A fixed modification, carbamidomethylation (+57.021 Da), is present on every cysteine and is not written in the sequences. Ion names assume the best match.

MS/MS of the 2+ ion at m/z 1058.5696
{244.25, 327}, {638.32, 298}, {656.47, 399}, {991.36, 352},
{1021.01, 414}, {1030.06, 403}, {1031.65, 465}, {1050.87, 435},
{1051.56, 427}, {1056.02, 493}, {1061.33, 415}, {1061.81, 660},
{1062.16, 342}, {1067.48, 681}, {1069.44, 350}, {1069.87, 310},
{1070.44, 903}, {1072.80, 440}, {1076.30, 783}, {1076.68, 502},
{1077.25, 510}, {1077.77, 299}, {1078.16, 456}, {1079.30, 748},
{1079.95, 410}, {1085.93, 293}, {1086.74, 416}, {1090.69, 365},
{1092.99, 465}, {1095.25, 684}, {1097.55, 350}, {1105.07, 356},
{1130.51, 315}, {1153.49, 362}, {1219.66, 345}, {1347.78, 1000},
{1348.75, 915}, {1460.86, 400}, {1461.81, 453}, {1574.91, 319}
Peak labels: 1219.66 y12, 1347.78 y14 +GA, 1460.86 y15 +I, 656.47 b7, 638.32 b7-H2O, 244.25 y2 or a3, 1348.75 y14 iso1, 1461.81 y15 iso1
Suggested sequence: TGLGDVLIGAAATIADYNGVPK
Certainty: 60%

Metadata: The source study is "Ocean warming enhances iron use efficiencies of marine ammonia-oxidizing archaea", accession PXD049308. The sample derives from Nitrosopumilus maritimus SCM1. Proteolysis: trypsin. Measurements were performed with Orbitrap Fusion as the instrument. Fragments were measured at unit resolution, so match them within 0.5 m/z.